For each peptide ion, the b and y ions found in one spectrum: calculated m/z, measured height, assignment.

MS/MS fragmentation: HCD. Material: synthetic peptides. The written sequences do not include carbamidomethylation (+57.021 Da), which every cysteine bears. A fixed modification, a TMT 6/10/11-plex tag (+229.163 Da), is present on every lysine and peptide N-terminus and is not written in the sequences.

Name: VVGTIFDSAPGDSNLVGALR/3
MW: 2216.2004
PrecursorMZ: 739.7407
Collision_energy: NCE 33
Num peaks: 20
175.119 11 y1
288.203 3 y2
329.239 8 b1
416.262 19 y4
428.307 9 b2
485.328 3 b3
515.330 16 y5
549.799 56 y11^2+
586.376 36 b4
628.414 7 y6
699.460 92 b5
742.457 7 y7
829.489 19 y8
846.529 13 b6
944.516 8 y9
961.556 14 b7
1001.537 21 y10
1048.588 14 b8
1098.590 100 y11
1119.625 18 b9

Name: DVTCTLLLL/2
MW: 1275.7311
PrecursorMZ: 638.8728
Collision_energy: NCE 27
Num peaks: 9
245.186 47 y2
358.270 3 y3
444.266 4 b2
545.313 2 b3
705.344 6 b4
806.392 51 b5
919.476 100 b6
1032.560 73 b7
1145.644 3 b8

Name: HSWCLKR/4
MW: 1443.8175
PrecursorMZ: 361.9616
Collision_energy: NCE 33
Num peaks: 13
175.119 30 y1
184.118 21 b1^2+
227.634 4 b2^2+
266.692 5 y2^2+
320.674 5 b3^2+
323.234 16 y3^2+
367.229 34 b1
403.249 100 y4^2+
424.243 4 b6^3+
454.261 18 b2
496.289 36 y5^2+
539.805 29 y6^2+
640.340 3 b3

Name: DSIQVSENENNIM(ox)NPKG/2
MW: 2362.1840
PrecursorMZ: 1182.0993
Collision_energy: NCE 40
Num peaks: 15
345.197 46 b1
432.229 56 b2
433.297 9 y2
530.350 100 y3
545.313 42 b3
644.393 19 y4
673.372 72 b4
772.440 25 b5
791.428 1 y5
859.472 9 b6
988.515 7 b7
1102.558 6 b8
1231.600 4 b9
1345.643 3 b10
1459.686 5 b11

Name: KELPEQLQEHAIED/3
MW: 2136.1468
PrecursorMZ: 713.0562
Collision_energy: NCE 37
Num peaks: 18
134.045 3 y1
263.087 3 y2
294.218 5 b1^2+
358.739 46 b2^2+
415.281 40 b3^2+
463.807 5 b4^2+
528.329 41 b5^2+
584.267 2 y5
587.428 4 b1
592.358 100 b6^2+
648.900 45 b7^2+
712.929 39 b8^2+
716.471 7 b2
777.451 37 b9^2+
829.555 8 b3
1055.650 3 b5
1183.709 4 b6
1296.793 2 b7

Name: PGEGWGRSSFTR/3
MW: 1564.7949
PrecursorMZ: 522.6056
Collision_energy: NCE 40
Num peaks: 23
175.119 100 y1
276.167 10 y2
377.204 3 y6^2+
384.244 24 b2
405.714 4 y7^2+
423.235 11 y3
498.754 3 y8^2+
510.267 24 y4
513.287 52 b3
527.265 45 y9^2+
528.775 3 b8^2+
570.308 69 b4
572.291 22 b9^2+
591.786 3 y10^2+
597.299 58 y5
620.297 13 y11^2+
645.825 12 b10^2+
753.400 1 y6
756.388 11 b5
813.409 10 b6
1053.522 2 y9
1143.574 2 b9
1239.587 2 y11

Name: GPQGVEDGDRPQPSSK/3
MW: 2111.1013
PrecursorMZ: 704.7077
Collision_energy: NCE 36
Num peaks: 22
287.192 12 b1
376.276 5 y1
436.756 2 y6^2+
463.308 2 y2
512.303 7 b3
514.806 38 y7^2+
550.340 2 y3
569.324 6 b4
600.830 100 y9^2+
620.810 23 b10^2+
647.393 35 y4
658.344 18 y10^2+
668.393 9 b5
722.865 5 y11^2+
733.365 3 b12^2+
797.435 9 b6
800.910 8 y13^2+
872.504 23 y6
912.462 44 b7
913.466 31 y15^2+
969.484 13 b8
1084.511 13 b9

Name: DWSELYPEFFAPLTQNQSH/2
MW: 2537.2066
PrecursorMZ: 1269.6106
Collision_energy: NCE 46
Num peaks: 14
156.077 43 y1
243.109 28 y2
345.197 51 b1
371.167 3 y3
485.210 5 y4
531.276 21 b2
618.308 32 b3
714.317 3 y6
747.351 100 b4
860.435 56 b5
924.453 3 y8
995.490 12 y9
1023.498 28 b6
1249.594 4 b8

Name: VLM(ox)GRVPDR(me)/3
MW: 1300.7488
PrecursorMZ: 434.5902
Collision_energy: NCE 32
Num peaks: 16
189.135 100 y1
201.111 13 y3^2+
250.645 3 y4^2+
304.162 4 y2
328.696 3 y5^2+
329.239 22 b1
357.206 10 y6^2+
401.214 81 y3
401.744 13 b5^2+
442.323 36 b2
451.278 5 b6^2+
487.266 5 y8^2+
500.283 33 y4
557.318 34 b8^2+
589.358 6 b3
646.380 2 b4

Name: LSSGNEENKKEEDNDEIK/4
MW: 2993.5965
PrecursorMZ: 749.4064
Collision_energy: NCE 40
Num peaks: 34
343.254 51 b1
376.276 100 y1
430.286 26 b2
489.360 45 y2
517.318 13 b3
574.340 13 b4
592.347 8 b10^3+
618.402 80 y3
635.361 11 b11^3+
645.705 4 y10^3+
678.375 17 b12^3+
683.719 10 y11^3+
688.383 23 b5
709.388 11 b9^2+
716.718 61 b13^3+
726.733 10 y12^3+
733.429 18 y4
754.732 7 b14^3+
769.748 4 y13^3+
789.425 23 y9^2+
793.074 53 b15^3+
817.425 25 b6
826.769 14 y15^3+
836.089 24 b16^3+
847.472 65 y5
855.780 6 y16^3+
873.783 6 b17^3+
884.790 19 y17^3+
962.499 20 y6
1060.511 11 b8
1091.542 15 y7
1189.108 8 b15^2+
1220.584 13 y8
1253.629 5 b16^2+

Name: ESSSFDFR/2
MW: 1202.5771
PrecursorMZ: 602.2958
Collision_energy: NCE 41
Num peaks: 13
175.119 24 y1
322.187 100 y2
359.213 11 b1
437.214 1 y3
446.245 6 b2
533.277 7 b3
584.283 1 y4
620.309 14 b4
671.315 1 y5
758.347 1 y6
767.377 5 b5
845.379 6 y7
882.404 30 b6

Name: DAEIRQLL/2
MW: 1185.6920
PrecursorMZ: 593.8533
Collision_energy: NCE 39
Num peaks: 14
132.102 10 y1
245.186 9 y2
345.197 34 b1
407.735 59 b5^2+
416.234 22 b2
471.764 19 b6^2+
528.306 14 b7^2+
529.346 15 y4
545.277 100 b3
642.430 42 y5
658.361 32 b4
771.472 6 y6
814.462 7 b5
842.509 44 y7

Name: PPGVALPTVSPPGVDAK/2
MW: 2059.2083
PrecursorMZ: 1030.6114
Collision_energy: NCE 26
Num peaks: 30
327.223 3 b1
376.276 20 y1
447.313 74 y2
481.297 8 b3
562.340 16 y3
580.366 32 b4
651.403 62 b5
661.408 4 y4
718.430 6 y5
764.487 100 b6
815.482 19 y6
861.540 1 b7
912.535 93 y7
962.587 13 b8
999.567 40 y8
1061.656 28 b9
1098.636 6 y9
1148.688 47 b10
1199.683 4 y10
1245.740 1 b11
1296.736 78 y11
1399.815 2 b13
1409.820 12 y12
1480.857 12 y13
1498.883 3 b14
1579.926 1 y14
1613.910 16 b15
1636.947 1 y15
1684.947 2 b16
1734.000 9 y16

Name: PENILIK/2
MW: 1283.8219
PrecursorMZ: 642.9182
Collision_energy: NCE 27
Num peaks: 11
376.276 100 y1
456.266 56 b2
489.360 38 y2
570.308 28 b3
602.444 56 y3
683.393 46 b4
715.528 15 y4
796.477 29 b5
829.571 31 y5
909.561 31 b6
958.613 5 y6